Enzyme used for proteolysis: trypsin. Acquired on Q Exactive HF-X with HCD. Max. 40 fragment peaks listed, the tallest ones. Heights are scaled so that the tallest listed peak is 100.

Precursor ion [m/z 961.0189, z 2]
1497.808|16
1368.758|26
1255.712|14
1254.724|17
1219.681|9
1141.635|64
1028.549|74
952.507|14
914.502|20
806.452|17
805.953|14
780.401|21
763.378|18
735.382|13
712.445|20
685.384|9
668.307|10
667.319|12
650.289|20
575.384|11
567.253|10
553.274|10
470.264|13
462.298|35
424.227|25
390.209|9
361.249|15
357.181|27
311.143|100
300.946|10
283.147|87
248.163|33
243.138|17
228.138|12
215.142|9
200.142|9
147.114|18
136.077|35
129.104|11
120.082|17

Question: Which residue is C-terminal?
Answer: The residue is lysine (K).

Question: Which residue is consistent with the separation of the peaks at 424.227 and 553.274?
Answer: A gap of 129.047 fits glutamate (E), residue mass 129.043.

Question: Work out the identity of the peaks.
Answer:
F immonium 120.082
y1-H2O+ 129.104
Y immonium 136.077
y1+ 147.114
internal-NL-CO 200.142
internal-IT 215.142
internal-NL 228.138
internal-LE 243.138
y2+ 248.163
a2+ 283.147
b2+ 311.143
internal-LEN 357.181
y3+ 361.249
internal-FLE 390.209
b3+ 424.227
y4+ 462.298
internal-LENL 470.264
b4+ 553.274
y5+ 575.384
b5-NH3+ 650.289
b5+ 667.319
y6+ 712.445
b6-NH3+ 763.378
b6+ 780.401
y14++ 805.953
y14++ M+1 806.452
y8+ 914.502
precursor-NH3++ 952.507
y9+ 1028.549
y10+ 1141.635
y11+ 1254.724
y12+ 1368.758
y13+ 1497.808

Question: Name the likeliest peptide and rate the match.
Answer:
- YFLENLINSDHITLTK - very high

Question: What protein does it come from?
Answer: Ribosomal RNA small subunit methyltransferase E (C122C_1222, A0A9Q3SWY0, Leuconostoc gasicomitatum), residues 4 to 19.

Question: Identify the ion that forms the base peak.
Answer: The ion observed at m/z 311.143 is b2+. It represents the first 2 residues (YF), charge 1+.

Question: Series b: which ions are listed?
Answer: b2, b3, b4, b5 and b6.